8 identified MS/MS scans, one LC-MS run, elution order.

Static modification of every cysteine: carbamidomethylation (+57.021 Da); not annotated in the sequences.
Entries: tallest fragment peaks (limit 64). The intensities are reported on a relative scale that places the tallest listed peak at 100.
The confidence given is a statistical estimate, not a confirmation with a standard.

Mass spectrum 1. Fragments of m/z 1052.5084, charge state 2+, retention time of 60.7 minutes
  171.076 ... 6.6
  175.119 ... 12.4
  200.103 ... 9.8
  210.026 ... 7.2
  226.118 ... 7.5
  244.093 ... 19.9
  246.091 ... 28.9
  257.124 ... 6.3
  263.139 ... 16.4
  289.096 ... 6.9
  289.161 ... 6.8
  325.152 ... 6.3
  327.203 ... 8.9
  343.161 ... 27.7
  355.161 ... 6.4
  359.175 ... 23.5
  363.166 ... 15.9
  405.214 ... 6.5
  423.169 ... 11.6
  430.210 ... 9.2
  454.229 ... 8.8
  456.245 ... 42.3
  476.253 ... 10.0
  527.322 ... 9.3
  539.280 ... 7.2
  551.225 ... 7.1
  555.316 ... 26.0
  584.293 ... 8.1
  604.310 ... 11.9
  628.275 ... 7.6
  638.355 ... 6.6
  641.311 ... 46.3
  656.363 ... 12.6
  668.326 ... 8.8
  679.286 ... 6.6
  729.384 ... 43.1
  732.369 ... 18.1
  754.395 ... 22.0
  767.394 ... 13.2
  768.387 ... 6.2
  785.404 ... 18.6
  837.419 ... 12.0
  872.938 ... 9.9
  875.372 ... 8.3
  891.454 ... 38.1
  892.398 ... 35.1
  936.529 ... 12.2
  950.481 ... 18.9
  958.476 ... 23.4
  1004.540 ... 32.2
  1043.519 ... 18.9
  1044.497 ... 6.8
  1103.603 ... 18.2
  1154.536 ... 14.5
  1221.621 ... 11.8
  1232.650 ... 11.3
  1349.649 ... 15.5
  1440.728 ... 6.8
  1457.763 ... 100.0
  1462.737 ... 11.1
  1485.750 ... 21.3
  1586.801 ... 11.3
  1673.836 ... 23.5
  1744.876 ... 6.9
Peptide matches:
  MNLASEPQEVLHIGSAHNR as its M+1 isotope: fairly high, 90%
Matched peaks: y(13) at 1457.763, y(6) at 641.311, y(13)²⁺ at 729.384, y(8) at 891.454, y(9) at 1004.540, b(2) at 246.091, y(15) at 1673.836, b(3) at 359.175, y(7) at 754.395, p-NH3²⁺ at 1043.519, y(10) at 1103.603, b(12) at 1349.649, y(1) at 175.119, y(15)²⁺ at 837.419, y(14) at 1586.801, y(11) at 1232.650, b(13) at 1462.737, y(16)²⁺ at 872.938, b(4) at 430.210, PQEV internal at 454.229, y(5) at 584.293, b(6)-H2O at 628.275, PQ internal at 226.118, y(16) at 1744.876, y(13)-NH3 at 1440.728, y(2) at 289.161, EPQ internal at 355.161

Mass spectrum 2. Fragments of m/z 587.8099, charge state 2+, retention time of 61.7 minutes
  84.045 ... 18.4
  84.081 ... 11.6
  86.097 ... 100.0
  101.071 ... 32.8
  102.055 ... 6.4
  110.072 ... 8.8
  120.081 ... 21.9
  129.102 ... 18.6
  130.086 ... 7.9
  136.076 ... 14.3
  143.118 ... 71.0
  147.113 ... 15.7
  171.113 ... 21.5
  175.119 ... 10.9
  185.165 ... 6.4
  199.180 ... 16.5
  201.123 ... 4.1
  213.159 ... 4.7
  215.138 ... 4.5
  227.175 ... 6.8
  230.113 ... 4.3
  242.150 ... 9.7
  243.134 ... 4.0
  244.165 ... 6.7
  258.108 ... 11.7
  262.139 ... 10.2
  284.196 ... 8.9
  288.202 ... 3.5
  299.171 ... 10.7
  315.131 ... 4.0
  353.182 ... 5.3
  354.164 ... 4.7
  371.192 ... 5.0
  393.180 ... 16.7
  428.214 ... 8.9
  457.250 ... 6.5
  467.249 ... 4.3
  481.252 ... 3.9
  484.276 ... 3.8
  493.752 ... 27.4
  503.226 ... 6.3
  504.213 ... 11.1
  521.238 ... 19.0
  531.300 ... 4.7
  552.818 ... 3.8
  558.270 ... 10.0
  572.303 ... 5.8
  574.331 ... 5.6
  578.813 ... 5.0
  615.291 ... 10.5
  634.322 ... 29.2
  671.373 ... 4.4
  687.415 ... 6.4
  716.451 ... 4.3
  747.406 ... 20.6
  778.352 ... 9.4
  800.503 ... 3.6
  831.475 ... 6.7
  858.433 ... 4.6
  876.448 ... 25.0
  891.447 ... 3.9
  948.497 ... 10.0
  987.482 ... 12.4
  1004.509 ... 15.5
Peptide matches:
  GIQEIIQMN[Deamidated]K: high, 99%
Matched peaks: L/I immonium at 86.097, a(2) at 143.118, Q immonium at 101.071, y(5) at 634.322, y(8)-H2O²⁺ at 493.752, y(7) at 876.448, b(2) at 171.113, y(6) at 747.406, y(4) at 521.238, y(1)-H2O at 129.102, E-H2O immonium at 84.045, y(3) at 393.180, II-CO internal at 199.180, y(1) at 147.113, y(8) at 1004.509, y(8)-NH3 at 987.482, QE internal at 258.108, K-NH3 immonium at 84.081, y(4)-NH3 at 504.213, b(3) at 299.171, y(2) at 262.139, IQ internal at 242.150, b(4) at 428.214, y(1)-NH3 at 130.086, II internal at 227.175, E immonium at 102.055, y(4)-H2O at 503.226, IQE-H2O internal at 353.182, IQE internal at 371.192, y(7)-H2O at 858.433, EI-CO internal at 215.138, QE-CO internal at 230.113, EI internal at 243.134, IQEI internal at 484.276

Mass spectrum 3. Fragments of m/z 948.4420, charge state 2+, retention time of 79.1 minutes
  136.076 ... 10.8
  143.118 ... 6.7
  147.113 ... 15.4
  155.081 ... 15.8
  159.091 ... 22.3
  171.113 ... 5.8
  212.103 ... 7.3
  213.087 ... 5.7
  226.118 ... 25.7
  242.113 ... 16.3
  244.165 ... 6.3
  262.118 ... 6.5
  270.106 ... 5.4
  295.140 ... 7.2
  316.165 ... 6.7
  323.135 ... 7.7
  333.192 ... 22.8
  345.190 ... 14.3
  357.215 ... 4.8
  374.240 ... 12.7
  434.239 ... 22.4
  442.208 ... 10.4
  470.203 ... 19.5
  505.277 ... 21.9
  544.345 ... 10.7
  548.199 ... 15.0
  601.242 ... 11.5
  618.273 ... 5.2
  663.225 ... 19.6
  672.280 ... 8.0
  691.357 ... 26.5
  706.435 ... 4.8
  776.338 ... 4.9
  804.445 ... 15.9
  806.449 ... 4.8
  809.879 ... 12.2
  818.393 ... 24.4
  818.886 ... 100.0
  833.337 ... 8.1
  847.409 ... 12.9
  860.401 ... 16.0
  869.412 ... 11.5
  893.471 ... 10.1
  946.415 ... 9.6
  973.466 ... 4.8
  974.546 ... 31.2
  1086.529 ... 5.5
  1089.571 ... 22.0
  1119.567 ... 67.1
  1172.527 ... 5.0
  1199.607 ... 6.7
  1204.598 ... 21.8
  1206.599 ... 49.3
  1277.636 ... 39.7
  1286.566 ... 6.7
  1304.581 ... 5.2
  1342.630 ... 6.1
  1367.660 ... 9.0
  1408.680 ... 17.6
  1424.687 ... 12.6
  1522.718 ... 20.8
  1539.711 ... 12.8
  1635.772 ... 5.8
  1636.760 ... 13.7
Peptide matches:
  GPAFNMASPESDFGINLK as its M+1 isotope: fairly high, 90%
Matched peaks: y(10) at 1119.567, y(11) at 1206.599, y(12) at 1277.636, b(3) at 226.118, y(14) at 1522.718, b(5)-NH3 at 470.203, y(13) at 1408.680, b(2) at 155.081, y(1) at 147.113, y(3) at 374.240, b(6)-NH3 at 601.242, y(5) at 544.345, y(8) at 893.471, b(7)-NH3 at 672.280, PAF internal at 316.165, b(6) at 618.273, b(8) at 776.338, y(3)-NH3 at 357.215

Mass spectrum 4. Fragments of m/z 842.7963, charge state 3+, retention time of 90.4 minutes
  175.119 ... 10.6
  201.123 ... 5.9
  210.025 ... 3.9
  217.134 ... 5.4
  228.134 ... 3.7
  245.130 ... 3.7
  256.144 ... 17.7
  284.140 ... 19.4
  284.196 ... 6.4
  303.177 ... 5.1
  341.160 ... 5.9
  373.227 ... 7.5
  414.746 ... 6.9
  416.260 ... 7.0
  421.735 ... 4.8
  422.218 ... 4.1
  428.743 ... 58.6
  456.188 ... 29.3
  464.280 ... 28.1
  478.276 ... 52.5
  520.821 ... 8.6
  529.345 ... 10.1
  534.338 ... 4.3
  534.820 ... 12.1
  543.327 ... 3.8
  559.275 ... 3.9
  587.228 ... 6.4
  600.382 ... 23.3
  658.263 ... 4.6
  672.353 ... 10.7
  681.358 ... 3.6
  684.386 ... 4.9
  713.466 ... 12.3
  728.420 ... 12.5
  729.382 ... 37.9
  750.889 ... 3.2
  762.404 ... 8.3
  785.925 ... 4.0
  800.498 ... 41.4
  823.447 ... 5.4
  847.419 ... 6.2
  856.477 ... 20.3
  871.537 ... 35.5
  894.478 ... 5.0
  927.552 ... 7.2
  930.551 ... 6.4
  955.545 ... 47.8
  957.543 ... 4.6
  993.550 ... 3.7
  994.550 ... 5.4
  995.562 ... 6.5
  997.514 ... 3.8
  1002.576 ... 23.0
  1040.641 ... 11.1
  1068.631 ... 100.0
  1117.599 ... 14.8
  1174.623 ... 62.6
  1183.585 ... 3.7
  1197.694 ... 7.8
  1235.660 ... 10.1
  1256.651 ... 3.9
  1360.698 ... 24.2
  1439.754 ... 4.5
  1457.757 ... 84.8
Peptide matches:
  IGLIHGHQVIPWGDMASLALLQR as its M+1 isotope: fairly high, 90%
Matched peaks: b(10) at 1068.631, y(13) at 1457.757, y(11) at 1174.623, b(8)²⁺ at 428.743, b(9)²⁺ at 478.276, b(9) at 955.545, y(7) at 800.498, y(13)²⁺ at 729.382, y(8) at 871.537, PWGD internal at 456.188, y(12) at 1360.698, y(5) at 600.382, y(9) at 1002.576, b(8) at 856.477, PW internal at 284.140, PW-CO internal at 256.144, y(10) at 1117.599, b(7) at 728.420, y(6) at 713.466, b(10)²⁺ at 534.820, a(10) at 1040.641, y(1) at 175.119, y(4) at 529.345, b(14)²⁺ at 762.404, a(9) at 927.552, y(3) at 416.260, b(3) at 284.196, PWGDM internal at 587.228, SL internal at 201.123, PWG internal at 341.160, y(2) at 303.177, PWGDMA internal at 658.263, y(13)-H2O at 1439.754, b(5) at 534.338, y(14)²⁺ at 785.925, QV internal at 228.134

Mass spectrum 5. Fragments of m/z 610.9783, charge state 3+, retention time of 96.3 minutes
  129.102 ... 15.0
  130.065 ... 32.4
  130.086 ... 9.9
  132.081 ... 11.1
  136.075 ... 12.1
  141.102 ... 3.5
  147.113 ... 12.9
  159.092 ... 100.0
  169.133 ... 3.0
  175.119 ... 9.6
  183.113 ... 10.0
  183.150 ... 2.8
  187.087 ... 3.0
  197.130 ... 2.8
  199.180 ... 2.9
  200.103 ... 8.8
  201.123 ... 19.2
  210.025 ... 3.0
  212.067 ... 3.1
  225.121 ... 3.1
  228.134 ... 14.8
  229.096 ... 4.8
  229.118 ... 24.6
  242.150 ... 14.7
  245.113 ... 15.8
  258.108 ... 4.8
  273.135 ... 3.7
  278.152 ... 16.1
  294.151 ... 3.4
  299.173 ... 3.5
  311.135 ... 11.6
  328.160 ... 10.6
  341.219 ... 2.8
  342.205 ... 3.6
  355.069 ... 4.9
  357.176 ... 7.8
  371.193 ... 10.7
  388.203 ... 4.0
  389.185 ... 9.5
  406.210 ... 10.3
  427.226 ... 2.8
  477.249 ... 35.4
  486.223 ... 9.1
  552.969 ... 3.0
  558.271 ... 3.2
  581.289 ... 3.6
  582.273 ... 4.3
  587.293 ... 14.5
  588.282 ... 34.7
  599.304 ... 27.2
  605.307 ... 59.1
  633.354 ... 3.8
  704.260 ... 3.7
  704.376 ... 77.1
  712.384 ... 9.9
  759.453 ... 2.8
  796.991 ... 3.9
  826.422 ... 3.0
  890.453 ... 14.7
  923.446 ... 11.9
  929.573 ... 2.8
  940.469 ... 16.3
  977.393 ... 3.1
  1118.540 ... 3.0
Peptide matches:
  LDLQEINNWVQAQMK as its M+1 isotope: fairly high, 90%
Matched peaks: W immonium at 159.092, y(6) at 704.376, y(5) at 605.307, y(4) at 477.249, y(5)-NH3 at 588.282, b(5) at 599.304, b(2) at 229.118, a(2) at 201.123, b(8) at 940.469, y(2) at 278.152, y(1)-H2O at 129.102, IN internal at 228.134, LQ internal at 242.150, y(7) at 890.453, y(1) at 147.113, b(8)-NH3 at 923.446, LQE internal at 371.193, QAQ internal at 328.160, y(3) at 406.210, b(6) at 712.384, y(1)-NH3 at 130.086, y(3)-NH3 at 389.185, DLQE internal at 486.223, QA internal at 200.103, DLQ internal at 357.176, QE internal at 258.108, b(5)-NH3 at 582.273, y(3)-H2O at 388.203, b(3) at 342.205, b(5)-H2O at 581.289, VQA internal at 299.173, y(9) at 1118.540, b(7) at 826.422

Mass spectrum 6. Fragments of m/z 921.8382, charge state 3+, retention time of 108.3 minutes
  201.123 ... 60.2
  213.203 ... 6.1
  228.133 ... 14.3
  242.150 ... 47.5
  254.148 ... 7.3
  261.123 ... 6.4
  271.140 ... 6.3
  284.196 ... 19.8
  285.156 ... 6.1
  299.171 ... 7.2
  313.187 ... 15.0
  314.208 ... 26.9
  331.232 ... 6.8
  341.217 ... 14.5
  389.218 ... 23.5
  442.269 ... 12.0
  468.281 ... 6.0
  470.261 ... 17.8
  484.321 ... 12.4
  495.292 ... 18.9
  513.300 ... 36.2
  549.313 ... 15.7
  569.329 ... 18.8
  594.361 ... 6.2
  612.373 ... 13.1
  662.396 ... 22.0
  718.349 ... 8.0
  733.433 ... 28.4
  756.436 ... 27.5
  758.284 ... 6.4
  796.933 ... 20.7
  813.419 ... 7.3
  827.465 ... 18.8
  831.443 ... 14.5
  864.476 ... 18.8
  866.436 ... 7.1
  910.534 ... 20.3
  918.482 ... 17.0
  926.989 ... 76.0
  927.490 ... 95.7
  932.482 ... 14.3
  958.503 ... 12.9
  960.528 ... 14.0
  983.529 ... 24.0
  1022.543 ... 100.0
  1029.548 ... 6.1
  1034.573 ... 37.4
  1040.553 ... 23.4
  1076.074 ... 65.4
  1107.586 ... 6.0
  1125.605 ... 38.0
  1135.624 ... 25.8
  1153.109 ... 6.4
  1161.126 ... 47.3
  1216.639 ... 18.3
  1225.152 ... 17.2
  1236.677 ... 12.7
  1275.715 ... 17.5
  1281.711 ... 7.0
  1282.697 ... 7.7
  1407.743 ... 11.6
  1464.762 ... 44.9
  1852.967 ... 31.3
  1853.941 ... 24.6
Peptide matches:
  SLLQAVANLPYKGGNTLTGMALNFIR as its M+1 isotope: fairly high, 90%
Matched peaks: y(9) at 1022.543, y(17)²⁺ 13C at 927.490, y(17)²⁺ at 926.989, y(20)²⁺ at 1076.074, b(2) at 201.123, LQ internal at 242.150, y(22)²⁺ at 1161.126, y(14) at 1464.762, y(21)²⁺ at 1125.605, b(5) at 513.300, y(17) at 1852.967, y(6) at 733.433, b(3) at 314.208, y(10) at 1135.624, y(18)²⁺ at 983.529, PYK internal at 389.218, y(19)²⁺ at 1040.553, y(5) at 662.396, y(15)²⁺ at 796.933, b(9) at 910.534, b(5)-H2O at 495.292, y(7) at 864.476, y(23)-NH3²⁺ at 1216.639, y(23)²⁺ at 1225.152, y(17)-NH3²⁺ at 918.482, y(4) at 549.313, LQA internal at 313.187, NL internal at 228.133, b(6) at 612.373, y(11) at 1236.677, b(4) at 442.269, y(13) at 1407.743, QAV internal at 299.171, y(24)²⁺ at 1281.711, PY internal at 261.123, b(6)-H2O at 594.361, VAN internal at 285.156, b(22)²⁺ at 1107.586

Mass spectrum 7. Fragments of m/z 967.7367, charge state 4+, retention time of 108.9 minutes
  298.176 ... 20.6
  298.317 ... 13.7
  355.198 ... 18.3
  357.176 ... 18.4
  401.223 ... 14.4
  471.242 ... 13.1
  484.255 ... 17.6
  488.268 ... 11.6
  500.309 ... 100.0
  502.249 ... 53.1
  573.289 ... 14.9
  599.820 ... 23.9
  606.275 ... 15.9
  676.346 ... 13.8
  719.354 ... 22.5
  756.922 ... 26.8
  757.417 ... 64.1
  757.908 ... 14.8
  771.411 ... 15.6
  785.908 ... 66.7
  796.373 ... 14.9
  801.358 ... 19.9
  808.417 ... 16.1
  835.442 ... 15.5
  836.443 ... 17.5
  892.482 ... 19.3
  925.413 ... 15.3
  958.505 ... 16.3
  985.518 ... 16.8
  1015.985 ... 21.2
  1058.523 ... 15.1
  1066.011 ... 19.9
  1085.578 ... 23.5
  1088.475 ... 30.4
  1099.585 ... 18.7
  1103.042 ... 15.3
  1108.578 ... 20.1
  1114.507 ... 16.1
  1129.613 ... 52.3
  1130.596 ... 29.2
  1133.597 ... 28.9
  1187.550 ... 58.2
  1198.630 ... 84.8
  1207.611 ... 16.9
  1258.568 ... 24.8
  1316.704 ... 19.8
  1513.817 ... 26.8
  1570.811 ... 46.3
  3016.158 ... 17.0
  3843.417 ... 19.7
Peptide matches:
  EALDHMVEYVAQNTPVTWLVGPFAPGITEKAPEEK as its M+1 isotope: fairly high, 90%
Matched peaks: y(11) at 1198.630, y(15)²⁺ at 785.908, b(10) at 1187.550, y(4) at 502.249, y(15) at 1570.811, b(9) at 1088.475, y(21)²⁺ at 1133.597, y(14) at 1513.817, b(11) at 1258.568, y(11)²⁺ at 599.820, TPV internal at 298.176, b(14)²⁺ at 801.358, PVTW internal at 484.255, y(16)²⁺ at 835.442, b(8) at 925.413, b(7) at 796.373, y(5) at 573.289

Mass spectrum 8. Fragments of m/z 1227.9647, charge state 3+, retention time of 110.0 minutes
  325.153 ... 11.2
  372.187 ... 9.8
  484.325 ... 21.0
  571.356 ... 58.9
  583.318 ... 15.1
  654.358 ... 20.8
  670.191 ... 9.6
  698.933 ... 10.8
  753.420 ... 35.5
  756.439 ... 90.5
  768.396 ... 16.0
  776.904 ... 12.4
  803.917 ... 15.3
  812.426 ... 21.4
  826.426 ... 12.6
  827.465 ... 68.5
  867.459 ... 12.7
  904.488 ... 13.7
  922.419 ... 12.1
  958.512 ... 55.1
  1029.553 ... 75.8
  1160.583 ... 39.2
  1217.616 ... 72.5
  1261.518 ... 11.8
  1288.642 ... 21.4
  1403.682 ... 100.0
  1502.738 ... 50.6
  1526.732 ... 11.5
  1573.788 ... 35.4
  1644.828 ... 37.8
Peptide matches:
  AQAALQAVNSVQSGNLALAASAAAVDAGMAMAGQSPVLR as its M+1 isotope: fairly high, 90%
Matched peaks: y(14) at 1403.682, y(7) at 756.439, y(10) at 1029.553, y(12) at 1217.616, y(8) at 827.465, y(5) at 571.356, y(9) at 958.512, y(15) at 1502.738, y(11) at 1160.583, y(17) at 1644.828, b(8) at 753.420, y(16) at 1573.788, y(13) at 1288.642, y(4) at 484.325, b(7) at 654.358, b(6) at 583.318, b(9) at 867.459, b(4)-NH3 at 325.153, AVNS internal at 372.187

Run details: Species sampled: Homo sapiens. Recorded for this sample: material: lung tissue; clinical group: lung adenocarcinoma tumor; method: nanoLC-MS/MS, Q Exactive Plus, data-dependent, label-free. Digestion: trypsin. Fragmentation | HCD.